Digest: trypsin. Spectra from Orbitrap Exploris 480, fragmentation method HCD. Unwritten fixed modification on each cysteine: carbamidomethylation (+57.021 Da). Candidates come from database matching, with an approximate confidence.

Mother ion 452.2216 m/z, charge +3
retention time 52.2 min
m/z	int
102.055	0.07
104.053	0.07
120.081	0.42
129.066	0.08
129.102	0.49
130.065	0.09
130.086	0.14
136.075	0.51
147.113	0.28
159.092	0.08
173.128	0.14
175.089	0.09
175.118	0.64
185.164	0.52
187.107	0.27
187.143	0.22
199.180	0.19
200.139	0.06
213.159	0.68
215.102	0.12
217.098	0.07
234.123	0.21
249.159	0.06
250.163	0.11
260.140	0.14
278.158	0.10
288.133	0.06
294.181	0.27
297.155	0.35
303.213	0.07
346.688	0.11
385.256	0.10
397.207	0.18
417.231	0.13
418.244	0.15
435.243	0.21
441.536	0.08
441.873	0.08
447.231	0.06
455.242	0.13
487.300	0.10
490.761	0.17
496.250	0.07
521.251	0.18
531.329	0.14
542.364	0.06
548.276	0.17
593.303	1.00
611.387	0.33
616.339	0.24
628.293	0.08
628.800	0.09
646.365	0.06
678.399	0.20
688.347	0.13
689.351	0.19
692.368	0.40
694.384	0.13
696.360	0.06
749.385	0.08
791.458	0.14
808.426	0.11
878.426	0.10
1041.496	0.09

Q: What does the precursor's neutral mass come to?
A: 1353.643 Da, which is the difference m/z − 1.00728 multiplied by 3.

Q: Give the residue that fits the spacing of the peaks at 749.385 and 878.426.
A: The residue matching the gap of 129.041 is glutamate (E), residue mass 129.043.

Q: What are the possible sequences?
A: VDVYEDKDMLK
How sure: 99%

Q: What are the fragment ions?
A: [(136.075, "immonium Y"), (129.102, "y1-H2O"), (147.113, "y1"), (187.107, "a2"), (616.339, "y5-H2O"), (521.251, "y8^2+"), (130.086, "y1-NH3"), (215.102, "b2"), (878.426, "y7"), (628.800, "y10^2+ M+1"), (1041.496, "y8"), (628.293, "y10^2+"), (749.385, "y6"), (102.055, "immonium E"), (104.053, "immonium M")]

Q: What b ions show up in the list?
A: b2.